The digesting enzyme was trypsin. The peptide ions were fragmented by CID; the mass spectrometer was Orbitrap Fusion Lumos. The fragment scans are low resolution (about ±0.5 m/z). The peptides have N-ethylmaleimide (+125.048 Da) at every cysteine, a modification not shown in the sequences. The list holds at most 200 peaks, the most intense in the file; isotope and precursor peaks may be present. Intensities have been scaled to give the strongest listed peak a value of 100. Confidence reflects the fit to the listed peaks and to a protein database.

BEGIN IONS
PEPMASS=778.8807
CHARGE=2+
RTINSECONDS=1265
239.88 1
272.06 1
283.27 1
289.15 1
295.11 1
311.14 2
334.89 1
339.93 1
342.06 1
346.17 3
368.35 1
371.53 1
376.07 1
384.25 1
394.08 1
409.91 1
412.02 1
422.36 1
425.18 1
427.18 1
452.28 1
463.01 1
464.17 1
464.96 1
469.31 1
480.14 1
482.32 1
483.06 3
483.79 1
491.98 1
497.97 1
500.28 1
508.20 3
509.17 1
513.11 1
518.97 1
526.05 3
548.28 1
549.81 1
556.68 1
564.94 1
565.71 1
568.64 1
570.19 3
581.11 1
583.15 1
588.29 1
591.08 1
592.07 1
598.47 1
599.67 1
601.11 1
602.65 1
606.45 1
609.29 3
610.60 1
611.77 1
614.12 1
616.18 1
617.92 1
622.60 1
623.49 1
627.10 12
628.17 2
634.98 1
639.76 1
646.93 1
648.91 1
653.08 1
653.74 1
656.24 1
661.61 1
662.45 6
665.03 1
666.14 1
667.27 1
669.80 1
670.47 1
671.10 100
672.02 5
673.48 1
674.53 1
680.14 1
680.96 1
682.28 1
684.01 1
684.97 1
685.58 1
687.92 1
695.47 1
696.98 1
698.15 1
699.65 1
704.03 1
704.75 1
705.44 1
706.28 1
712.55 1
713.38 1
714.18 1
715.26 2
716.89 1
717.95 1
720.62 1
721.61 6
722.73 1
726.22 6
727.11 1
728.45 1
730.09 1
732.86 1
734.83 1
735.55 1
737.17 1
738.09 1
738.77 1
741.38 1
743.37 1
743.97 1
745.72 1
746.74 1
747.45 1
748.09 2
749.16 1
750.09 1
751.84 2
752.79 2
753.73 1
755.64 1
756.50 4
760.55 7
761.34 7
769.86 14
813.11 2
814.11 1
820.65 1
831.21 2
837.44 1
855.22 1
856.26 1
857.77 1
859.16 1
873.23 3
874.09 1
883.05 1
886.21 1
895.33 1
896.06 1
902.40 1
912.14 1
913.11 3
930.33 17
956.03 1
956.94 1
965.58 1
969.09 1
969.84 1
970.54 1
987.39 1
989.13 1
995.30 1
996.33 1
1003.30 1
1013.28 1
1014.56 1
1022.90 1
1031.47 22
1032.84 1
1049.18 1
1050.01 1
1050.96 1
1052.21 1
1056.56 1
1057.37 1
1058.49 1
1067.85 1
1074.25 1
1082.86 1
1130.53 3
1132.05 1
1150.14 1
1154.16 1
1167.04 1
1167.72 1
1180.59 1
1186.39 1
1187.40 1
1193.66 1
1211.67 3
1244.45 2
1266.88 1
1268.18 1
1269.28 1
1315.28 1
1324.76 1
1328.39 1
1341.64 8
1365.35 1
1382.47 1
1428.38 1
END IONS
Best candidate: NTPNVTGFVGSHGNR
Reliability: very high, 99%
Modified residues: none; Monoisotopic mass: 1555.7492 Da; Cleavages seen: 9 of 14; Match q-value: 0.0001; Observed mass: 1555.747 Da; Stretches of unproven order: P3-N4, T6-G7, V9-G10, G13-R15
Fragment ions:
* 346.17 = y3
* 483.06 = y4
* 508.20 = b5-H2O
* 526.05 = b5
* 570.19 = y5
* 627.10 = y6 or b6
* 671.10 = y13++
* 721.61 = y14++
* 726.22 = y7
* 727.11 = y7 13C
* 769.86 = precursor-H2O++
* 873.23 = y8
* 874.09 = y8 13C
* 930.33 = y9 or b9
* 1031.47 = y10
* 1130.53 = y11
* 1211.67 = b12
* 1341.64 = y13